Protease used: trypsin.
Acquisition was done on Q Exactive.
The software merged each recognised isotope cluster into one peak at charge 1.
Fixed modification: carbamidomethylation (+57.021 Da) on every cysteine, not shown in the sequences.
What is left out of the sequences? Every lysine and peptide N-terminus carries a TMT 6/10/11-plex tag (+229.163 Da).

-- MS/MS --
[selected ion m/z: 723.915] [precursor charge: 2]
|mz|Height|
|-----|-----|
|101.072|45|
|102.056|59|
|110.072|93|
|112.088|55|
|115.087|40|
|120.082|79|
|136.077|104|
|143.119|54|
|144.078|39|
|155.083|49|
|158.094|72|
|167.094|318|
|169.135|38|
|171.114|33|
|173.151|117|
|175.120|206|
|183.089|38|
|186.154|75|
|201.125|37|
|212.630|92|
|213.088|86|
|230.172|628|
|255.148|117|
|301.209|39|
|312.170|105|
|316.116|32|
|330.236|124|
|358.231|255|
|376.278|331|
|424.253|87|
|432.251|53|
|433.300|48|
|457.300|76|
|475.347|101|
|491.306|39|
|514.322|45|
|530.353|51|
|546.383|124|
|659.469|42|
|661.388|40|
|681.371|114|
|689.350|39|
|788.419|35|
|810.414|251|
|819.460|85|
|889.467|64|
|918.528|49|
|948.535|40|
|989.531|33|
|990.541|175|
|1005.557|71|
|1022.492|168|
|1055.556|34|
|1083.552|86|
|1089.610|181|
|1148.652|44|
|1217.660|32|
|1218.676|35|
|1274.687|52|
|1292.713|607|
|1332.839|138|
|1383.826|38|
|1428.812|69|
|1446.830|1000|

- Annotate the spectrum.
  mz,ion
175.120,y1
990.541,y10
1089.610,y11
358.231,b1
457.300,b2
514.322,b3
661.388,b4
819.460,b6
918.528,b7
1005.557,b8
158.094,y1-NH3
255.148,y2-NH3
312.170,y3-NH3
330.236,a1
1446.830,p
101.072,imm Q
112.088,imm R-NH3
120.082,imm F
230.172,tag ion

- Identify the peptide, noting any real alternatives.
  QVGFTGVSLGPR
Estimated confidence: confident, 99%

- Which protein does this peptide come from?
  Ribosomal RNA small subunit methyltransferase E (H16_A3149, Q0K6Z7), residues 217 to 228.

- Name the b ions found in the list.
  b1, b2, b3, b4, b6, b7 and b8.

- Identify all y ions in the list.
  y1, y10 and y11.